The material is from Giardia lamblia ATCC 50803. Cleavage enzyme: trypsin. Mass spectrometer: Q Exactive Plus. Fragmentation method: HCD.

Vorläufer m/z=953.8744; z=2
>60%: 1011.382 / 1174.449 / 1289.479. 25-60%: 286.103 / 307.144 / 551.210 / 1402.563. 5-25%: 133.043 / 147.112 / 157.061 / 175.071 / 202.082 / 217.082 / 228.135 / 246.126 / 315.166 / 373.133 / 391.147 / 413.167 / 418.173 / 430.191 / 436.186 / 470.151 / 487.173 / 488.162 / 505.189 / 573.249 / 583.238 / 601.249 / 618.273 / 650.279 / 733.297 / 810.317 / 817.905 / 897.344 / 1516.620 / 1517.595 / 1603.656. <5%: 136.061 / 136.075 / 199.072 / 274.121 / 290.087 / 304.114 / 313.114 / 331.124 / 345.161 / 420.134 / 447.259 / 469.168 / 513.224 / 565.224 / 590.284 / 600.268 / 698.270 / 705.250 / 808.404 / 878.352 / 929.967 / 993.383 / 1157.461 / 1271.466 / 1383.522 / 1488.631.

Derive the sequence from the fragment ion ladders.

The precursor is at m/z 953.8744, its charge is 2+, and its neutral mass is 1905.734 Da.

Take water plus a proton (19.018) as the start and read the y series from the C-terminus:
y1 147.112: +128.094 = K
y2 307.144: +160.032 = C(+57.02)
y3 436.186: +129.042 = E
y4 551.210: +115.024 = D
y5 650.279: +99.069 = V
y6 810.317: +160.038 = C(+57.02)
y7 897.344: +87.027 = S
y? 1011.382: +114.038 = possibly N, or G + G
y? 1174.449: +163.067 = Y
y? 1289.479: +115.030 = D
y? 1402.563: +113.084 = L/I
y? 1516.620: +114.057 = N
y? 1603.656: +87.036 = S
From the final y ion to the full peptide (MH+): 303.09 = residues left unassigned

Stepping through the b ions from the N-terminus, beginning from a proton (1.007):
b2 175.071: +174.064 = possibly S + S
b3 304.114: +129.043 = E
b4 391.147: +87.033 = S
b5 505.189: +114.042 = N
b6 618.273: +113.084 = L/I
b7 733.297: +115.024 = D

Together the steps give {174.064}ESNLDY{114.038}SC[Carbamidomethyl]VDEC[Carbamidomethyl]K, with each open stretch written as its mass. L is written for L/I.

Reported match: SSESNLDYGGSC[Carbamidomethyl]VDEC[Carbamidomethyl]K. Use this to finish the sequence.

174.064: SS, 174.064 by calculation
114.038: GG, 114.043 by calculation
The peptide's calculated mass is 1905.736 Da.

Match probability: 0.99
Interpreted peaks: y1 147.112, y2 307.144, y3 436.186, y4 551.210, y5 650.279, y6 810.317, y7 897.344, y9 1011.382, y10 1174.449, y11 1289.479, y12 1402.563, y13 1516.620, y14 1603.656, b2 175.071, b3 304.114, b4 391.147, b5 505.189, b6 618.273, b7 733.297, y3-H2O 418.173, y8-NH3^2 469.168, y11-H2O 1271.466, b2-H2O 157.061, b3-H2O 286.103, b4-H2O 373.133, b5-H2O 487.173, b5-NH3 488.162, b6-H2O 600.268, b6-NH3 601.249, b8-H2O 878.352, b10-NH3 993.383, int SE-H2O 199.072, int SN 202.082, int SE 217.082, int NL 228.135, int ESN-H2O 313.114, int SNL 315.166, int ESN 331.124, int SNLD 430.191, immonium C(cam) 133.043, immonium Y 136.075